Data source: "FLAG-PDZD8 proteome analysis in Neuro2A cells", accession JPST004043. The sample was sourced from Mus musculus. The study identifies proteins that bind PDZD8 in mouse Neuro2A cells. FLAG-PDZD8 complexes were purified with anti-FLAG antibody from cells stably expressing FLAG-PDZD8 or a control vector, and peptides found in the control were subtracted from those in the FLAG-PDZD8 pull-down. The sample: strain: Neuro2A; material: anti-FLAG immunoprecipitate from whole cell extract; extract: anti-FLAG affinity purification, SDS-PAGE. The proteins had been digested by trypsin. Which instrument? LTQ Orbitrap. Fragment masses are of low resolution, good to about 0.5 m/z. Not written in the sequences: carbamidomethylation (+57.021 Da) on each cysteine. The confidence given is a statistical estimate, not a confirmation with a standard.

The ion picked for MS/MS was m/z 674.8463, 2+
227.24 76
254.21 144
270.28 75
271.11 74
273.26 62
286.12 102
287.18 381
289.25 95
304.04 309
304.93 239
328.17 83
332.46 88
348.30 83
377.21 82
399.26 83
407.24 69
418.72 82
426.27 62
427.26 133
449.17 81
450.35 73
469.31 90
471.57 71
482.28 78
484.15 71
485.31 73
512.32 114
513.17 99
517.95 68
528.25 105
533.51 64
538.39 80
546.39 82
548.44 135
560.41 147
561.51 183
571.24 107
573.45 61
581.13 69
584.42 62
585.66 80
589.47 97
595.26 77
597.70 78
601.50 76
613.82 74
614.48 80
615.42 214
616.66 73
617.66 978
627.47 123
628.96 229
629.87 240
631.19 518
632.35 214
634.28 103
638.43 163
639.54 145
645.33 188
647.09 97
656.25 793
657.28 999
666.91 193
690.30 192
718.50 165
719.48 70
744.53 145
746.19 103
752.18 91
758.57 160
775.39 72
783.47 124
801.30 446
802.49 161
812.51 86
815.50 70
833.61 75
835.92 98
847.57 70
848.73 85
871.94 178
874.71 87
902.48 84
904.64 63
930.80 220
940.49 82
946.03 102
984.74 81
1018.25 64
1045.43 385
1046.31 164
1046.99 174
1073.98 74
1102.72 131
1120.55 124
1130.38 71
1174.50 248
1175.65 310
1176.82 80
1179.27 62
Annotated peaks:
304.04 y2
617.66 y10++
631.19 y5
632.35 y5 13C
801.30 y7
802.49 y7 13C
815.50 b7
1045.43 b9
1046.31 b9 13C
1120.55 y9
1174.50 b10
Best hit: DLYRGLPTEER - near certain, 99%
PTMs: none
Theoretical neutral mass: 1347.6783 Da
Error: -0.2 ppm
Explained intensity: 24%
Bonds covered: 7 of 10
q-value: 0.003
Taxon: Mus musculus
Measured neutral mass: 1347.678 Da